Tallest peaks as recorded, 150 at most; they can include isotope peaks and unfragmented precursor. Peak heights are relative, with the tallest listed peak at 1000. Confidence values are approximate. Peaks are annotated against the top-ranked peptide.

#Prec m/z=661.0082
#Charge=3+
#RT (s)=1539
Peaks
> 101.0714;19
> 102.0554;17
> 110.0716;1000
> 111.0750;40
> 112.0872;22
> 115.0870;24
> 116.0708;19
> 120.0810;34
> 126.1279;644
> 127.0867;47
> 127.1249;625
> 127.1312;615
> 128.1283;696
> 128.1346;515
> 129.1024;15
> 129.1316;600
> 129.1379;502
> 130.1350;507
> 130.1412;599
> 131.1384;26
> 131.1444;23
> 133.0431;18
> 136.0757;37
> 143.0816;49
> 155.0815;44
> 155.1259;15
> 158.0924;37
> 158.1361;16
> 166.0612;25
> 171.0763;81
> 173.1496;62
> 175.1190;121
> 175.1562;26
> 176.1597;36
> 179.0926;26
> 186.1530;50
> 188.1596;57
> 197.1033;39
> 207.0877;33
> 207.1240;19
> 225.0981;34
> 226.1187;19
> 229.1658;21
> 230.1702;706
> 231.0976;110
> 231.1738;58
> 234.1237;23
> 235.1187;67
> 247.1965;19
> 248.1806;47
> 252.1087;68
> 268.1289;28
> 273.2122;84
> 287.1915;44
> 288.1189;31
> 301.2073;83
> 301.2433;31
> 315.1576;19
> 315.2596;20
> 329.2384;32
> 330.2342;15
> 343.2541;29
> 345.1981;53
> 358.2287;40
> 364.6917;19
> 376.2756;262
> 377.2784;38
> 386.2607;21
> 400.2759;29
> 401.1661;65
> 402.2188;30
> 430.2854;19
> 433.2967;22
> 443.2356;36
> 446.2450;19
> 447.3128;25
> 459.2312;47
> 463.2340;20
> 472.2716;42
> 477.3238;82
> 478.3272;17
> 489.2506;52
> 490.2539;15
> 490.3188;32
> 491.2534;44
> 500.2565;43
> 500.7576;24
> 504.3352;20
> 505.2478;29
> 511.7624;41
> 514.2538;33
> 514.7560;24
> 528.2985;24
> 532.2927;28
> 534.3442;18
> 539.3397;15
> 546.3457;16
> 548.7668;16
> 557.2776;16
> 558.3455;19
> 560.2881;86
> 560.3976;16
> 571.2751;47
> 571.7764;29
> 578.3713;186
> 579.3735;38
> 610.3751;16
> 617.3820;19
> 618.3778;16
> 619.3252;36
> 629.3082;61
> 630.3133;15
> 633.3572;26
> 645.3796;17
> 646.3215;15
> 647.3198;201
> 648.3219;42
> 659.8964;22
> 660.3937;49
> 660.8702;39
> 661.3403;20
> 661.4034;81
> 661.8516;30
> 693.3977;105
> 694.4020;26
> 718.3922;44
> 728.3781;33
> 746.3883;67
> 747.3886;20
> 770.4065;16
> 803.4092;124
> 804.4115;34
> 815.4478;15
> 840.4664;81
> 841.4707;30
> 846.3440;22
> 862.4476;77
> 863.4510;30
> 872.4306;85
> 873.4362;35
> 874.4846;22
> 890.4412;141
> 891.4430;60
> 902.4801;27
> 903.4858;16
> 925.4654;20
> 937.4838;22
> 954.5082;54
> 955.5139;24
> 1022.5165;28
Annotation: 376.2756 y1 +K[TMT6plex]; 477.3238 y2 +T; 578.3713 y3 +T; 693.3977 y4 +D; 840.4664 y5 +F; 954.5082 y6 +N; 345.1981 b1 +[TMT6plex]-D; 402.2188 b2 +G; 489.2506 b3 +S; 560.2881 b4 +A; 647.3198 b5 +S; 746.3883 b6 +V; 803.4092 b7 +G; 890.4412 b8 +S; 514.2538 b9^2+ +H; 571.2751 b10^2+ +N; 937.4838 y6-NH3; 629.3082 b5-H2O; 728.3781 b6-H2O; 872.4306 b8-H2O; 505.2478 b9-H2O^2+; 532.2927 a4; 619.3252 a5; 718.3922 a6; 862.4476 a8; 197.1033 int SH-CO; 207.0877 int SH-H2O; 225.0981 int SH; 252.1087 int HN; 110.0716 H immonium; 120.0810 F immonium; 230.1702 tag ion; 126.1279 tag reporter; 127.1249 tag reporter; 127.1312 tag reporter; 128.1283 tag reporter; 128.1346 tag reporter; 129.1316 tag reporter; 129.1379 tag reporter; 130.1350 tag reporter; 130.1412 tag reporter; 131.1384 tag reporter; 131.1444 tag reporter; 111.0750 H immonium isotope; 231.1738 tag ion isotope; 377.2784 y1 isotope; 478.3272 y2 isotope; 490.2539 b3 isotope; 514.7560 b9^2+ isotope; 571.7764 b10^2+ isotope; 579.3735 y3 isotope; 630.3133 b5-H2O isotope; 648.3219 b5 isotope; 694.4020 y4 isotope; 747.3886 b6 isotope; 804.4115 b7 isotope; 841.4707 y5 isotope; 863.4510 a8 isotope; 873.4362 b8-H2O isotope; 891.4430 b8 isotope; 955.5139 y6 isotope
Peptide call: [TMT6plex]-DGSASVGSHNFDTTK[TMT6plex]
Estimated confidence: 99%
Modifications: a TMT 6/10/11-plex tag on the N-terminus and a TMT 6/10/11-plex tag on K15
Formula: C78[13C]8H135N21[15N]2O30
Calculated monoisotopic mass: 1979.9954 Da
Mass error: +3.7 ppm
Cleavages seen: 14 of 14
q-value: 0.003
From protein: Collagen alpha-1(VI) chain (COL6A1, P12109)
Protein positions: 835-849
Taxon: Homo sapiens
Measured neutral mass: 1980.003 Da
Termini: one end was not made by the enzyme

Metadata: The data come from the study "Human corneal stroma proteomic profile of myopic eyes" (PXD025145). The sample was sourced from Homo sapiens. Sample details: run type: fraction series; material: corneal stroma tissue (surgical lenticule); clinical group: myopia; tmt channels: low myopia (3 pools) and high myopia (3 pools); fraction: fraction 5. Enzymatic digestion was performed using trypsin. The mass spectrometer used was Q Exactive, with HCD as the fragmentation method.